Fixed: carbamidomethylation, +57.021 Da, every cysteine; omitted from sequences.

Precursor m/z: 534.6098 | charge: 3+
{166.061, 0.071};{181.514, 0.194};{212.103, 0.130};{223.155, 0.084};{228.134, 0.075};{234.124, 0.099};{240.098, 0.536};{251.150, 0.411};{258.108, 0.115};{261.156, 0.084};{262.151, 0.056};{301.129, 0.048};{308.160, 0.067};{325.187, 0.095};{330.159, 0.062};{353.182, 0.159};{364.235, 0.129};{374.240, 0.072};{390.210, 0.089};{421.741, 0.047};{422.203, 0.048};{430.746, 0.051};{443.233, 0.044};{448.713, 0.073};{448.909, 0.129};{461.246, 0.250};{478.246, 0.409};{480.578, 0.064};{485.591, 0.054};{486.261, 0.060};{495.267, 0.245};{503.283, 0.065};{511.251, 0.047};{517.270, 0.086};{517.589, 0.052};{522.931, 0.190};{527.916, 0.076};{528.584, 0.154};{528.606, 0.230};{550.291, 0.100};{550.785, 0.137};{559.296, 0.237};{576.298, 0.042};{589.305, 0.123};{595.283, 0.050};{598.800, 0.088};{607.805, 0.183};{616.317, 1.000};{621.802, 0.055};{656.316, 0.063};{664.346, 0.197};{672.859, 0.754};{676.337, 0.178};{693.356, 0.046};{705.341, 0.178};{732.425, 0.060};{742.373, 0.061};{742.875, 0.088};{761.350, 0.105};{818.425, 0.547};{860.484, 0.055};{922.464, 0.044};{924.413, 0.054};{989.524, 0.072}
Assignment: EQLNQEQTKELNK, probability 0.99
Modifications: none; Elemental formula: C66H112N20O26; Error: +1.2 ppm; Share of listed intensity explained: 50%; Bond coverage: 9 of 12; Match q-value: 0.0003; Order not shown by the fragments: E1-Q2, T8-K9, N12-K13
Fragment assignments:
261.16 y2
374.24 y3
503.28 y4
732.43 y6
860.48 y7
430.75 y7++
989.52 y8
495.27 y8++
559.30 y9++
616.32 y10++
672.86 y11++
448.91 y11+++
258.11 b2
486.26 y4-NH3
421.74 y7-H2O++
550.29 y9-H2O++
550.79 y9-NH3++
607.81 y10-NH3++
664.35 y11-NH3++
240.10 b2-H2O
353.18 b3-H2O
595.28 b5-H2O
528.61 p-H2O+++
228.13 internal-LN

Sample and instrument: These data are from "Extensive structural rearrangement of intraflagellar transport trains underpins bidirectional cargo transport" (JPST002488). organism=Chlamydomonas reinhardtii. Recorded for this sample: strain: CC-4422 (dhc1b-3, mt+); genotype: dhc1b-3 temperature-sensitive dynein-2 heavy chain mutant; material: cilia; treatment: 34 °C for 10 hours, in situ DSSO cross-linking; medium: Tris-acetate-phosphate (TAP); extract: DSSO cross-linked peptides, size exclusion chromatography fraction; fraction: SEC B12. Proteins were proteolysed with trypsin. Note that the instrument was Orbitrap Eclipse.